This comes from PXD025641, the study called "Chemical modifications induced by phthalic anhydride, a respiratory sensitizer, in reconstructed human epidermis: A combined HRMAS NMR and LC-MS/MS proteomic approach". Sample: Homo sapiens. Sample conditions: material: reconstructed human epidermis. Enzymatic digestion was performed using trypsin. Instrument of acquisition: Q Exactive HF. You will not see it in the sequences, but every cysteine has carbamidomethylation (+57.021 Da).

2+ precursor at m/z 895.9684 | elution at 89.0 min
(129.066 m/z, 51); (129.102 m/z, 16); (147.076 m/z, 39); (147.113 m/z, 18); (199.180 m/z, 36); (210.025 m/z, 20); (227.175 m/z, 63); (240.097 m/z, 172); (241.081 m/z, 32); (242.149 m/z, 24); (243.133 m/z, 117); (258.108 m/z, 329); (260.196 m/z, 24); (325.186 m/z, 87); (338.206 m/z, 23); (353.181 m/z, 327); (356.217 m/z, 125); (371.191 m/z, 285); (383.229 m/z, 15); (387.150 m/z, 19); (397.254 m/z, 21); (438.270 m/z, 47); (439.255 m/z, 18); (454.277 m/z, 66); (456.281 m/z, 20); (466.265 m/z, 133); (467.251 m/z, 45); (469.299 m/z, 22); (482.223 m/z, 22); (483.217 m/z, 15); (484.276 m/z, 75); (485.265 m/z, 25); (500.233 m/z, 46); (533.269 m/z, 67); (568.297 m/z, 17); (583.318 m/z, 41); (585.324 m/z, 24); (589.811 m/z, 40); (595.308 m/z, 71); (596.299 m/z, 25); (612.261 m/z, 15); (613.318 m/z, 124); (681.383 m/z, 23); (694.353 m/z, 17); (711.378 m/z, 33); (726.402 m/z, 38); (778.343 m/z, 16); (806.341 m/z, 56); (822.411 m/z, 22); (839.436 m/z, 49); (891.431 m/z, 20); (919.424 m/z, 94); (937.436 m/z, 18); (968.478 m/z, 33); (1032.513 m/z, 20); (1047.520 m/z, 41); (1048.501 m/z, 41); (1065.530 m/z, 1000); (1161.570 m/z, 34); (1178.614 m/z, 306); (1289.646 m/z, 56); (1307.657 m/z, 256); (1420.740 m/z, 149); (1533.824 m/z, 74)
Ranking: {"EQLLELPEQQEGHLK": 0.99}
Elemental formula: C78H127N21O27
Mass error: +0.7 ppm
Backbone bonds with an ion: 13 of 14
Protein: Involucrin (IVL, P07476)
Residues: 150-164
Protein's organism: Homo sapiens
Observed mass: 1789.922 Da
Stretches of unproven order: E1-Q2
Assignments: 129.102 -> y1-18; 147.113 -> y1; 199.180 -> internal LL-28; 227.175 -> internal LL; 240.097 -> b2-18; 241.081 -> b2-17; 242.149 -> internal QL; 243.133 -> internal LE; 258.108 -> b2; 260.196 -> y2; 338.206 -> internal LLE-18; 353.181 -> b3-18; 356.217 -> internal LLE; 371.191 -> b3; 397.254 -> y3; 454.277 -> y4; 456.281 -> a4; 466.265 -> b4-18; 467.251 -> b4-17; 469.299 -> internal LLEL; 483.217 -> internal PEQQ; 484.276 -> b4; 533.269 -> y9(2+); 583.318 -> y5; 585.324 -> a5; 589.811 -> y10(2+); 595.308 -> b5-18; 612.261 -> internal PEQQE; 613.318 -> b5; 694.353 -> y6-17; 711.378 -> y6; 726.402 -> b6; 822.411 -> y7-17; 839.436 -> y7; 968.478 -> y8; 1047.520 -> y9-18; 1048.501 -> y9-17; 1065.530 -> y9; 1178.614 -> y10; 1289.646 -> y11-18; 1307.657 -> y11; 1420.740 -> y12; 1533.824 -> y13